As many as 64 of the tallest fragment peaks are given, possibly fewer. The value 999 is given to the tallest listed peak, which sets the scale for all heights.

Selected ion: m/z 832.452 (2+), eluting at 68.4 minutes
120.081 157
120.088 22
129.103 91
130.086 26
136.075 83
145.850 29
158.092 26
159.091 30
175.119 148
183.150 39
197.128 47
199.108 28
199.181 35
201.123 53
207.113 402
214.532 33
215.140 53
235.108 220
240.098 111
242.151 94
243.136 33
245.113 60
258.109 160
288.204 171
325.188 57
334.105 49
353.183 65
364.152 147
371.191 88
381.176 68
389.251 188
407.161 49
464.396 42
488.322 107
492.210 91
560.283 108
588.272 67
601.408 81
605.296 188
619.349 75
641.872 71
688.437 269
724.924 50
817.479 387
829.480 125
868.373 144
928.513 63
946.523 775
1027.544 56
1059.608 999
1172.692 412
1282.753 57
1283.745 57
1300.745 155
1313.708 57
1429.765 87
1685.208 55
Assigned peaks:
175.119 → y1
288.204 → y2
389.251 → y3
488.322 → y4
601.408 → y5
688.437 → y6
817.479 → y7
946.523 → y8
1059.608 → y9
1172.692 → y10
1300.745 → y11
235.108 → b2
364.152 → b3
492.210 → b4
605.296 → b5
158.092 → y1-NH3
928.513 → y8-H2O
641.872 → y11-H2O++
588.272 → b5-NH3
207.113 → a2
197.128 → int(TI-H2O)
201.123 → int(SL)
215.140 → int(TI)
240.098 → int(EQ-H2O)
242.151 → int(QL)
243.136 → int(LE)
258.109 → int(EQ)
353.183 → int(EQL-H2O)
371.191 → int(EQL)
120.081 → F immonium
ID: SFEQLLEESLVTIR
Confidence in the match: near certain, 99%
Formula: C74H122N18O25
Explained intensity: 78%
Backbone bonds with an ion: 12 of 13
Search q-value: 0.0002
Taxon: Anaerostipes caccae
Order taken from the database: S1-F2

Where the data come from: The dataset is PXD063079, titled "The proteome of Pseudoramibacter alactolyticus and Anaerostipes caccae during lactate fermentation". The study covers Anaerostipes caccae and Pseudoramibacter alactolyticus. Proteomics of the chain-elongating bacteria Pseudoramibacter alactolyticus and Anaerostipes caccae grown on lactate with added acetate. For P. alactolyticus, the effect of leaving out acetate on the soluble proteome was also tested by comparing cultures grown on lactate with and without acetate. Recorded for this sample: material: cells; time: mid-exponential phase. Protease used: trypsin. Recorded with HCD fragmentation (instrument: Q Exactive).